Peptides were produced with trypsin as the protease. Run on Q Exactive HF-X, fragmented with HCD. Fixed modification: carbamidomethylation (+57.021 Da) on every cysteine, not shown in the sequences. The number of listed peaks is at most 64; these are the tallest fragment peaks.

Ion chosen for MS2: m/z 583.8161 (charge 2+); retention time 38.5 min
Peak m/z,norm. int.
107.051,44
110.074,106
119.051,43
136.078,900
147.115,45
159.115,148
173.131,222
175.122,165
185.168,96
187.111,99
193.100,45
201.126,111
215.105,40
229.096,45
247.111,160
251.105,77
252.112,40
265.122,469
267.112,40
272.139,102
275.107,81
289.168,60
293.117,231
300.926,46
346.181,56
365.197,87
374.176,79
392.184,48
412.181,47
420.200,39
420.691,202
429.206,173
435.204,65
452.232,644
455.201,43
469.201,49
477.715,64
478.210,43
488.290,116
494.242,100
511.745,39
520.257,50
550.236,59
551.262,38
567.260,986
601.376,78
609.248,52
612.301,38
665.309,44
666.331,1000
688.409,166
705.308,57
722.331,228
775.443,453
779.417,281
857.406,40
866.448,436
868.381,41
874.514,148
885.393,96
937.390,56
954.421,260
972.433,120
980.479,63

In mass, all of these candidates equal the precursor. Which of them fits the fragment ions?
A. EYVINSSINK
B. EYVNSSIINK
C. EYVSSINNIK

C
The b and y ion matches total 5 for A, 5 for B and 8 for C.

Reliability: almost certain, 99%
Fragment ions: Y immonium (136.078), a2 (265.122), y7 (775.443), b2 (293.117), y6 (688.409), y8 (874.514), y4 (488.290), b2-H2O (275.107), b3-H2O (374.176), y5 (601.376), b3 (392.184), y1 (147.115)
Looks chimeric with: LNHEGNGYSLVDYNR, charge 3, m/z 584.29; its peaks: y1 (175.122), y2 (289.168), b3 (365.197), y3 (452.232), b4 (494.242), b5 (551.262), y4 (567.260), b6 (665.309), y5 (666.331), b7 (722.331), y6 (779.417), y7 (866.448), b8 (885.393), b9 (972.433)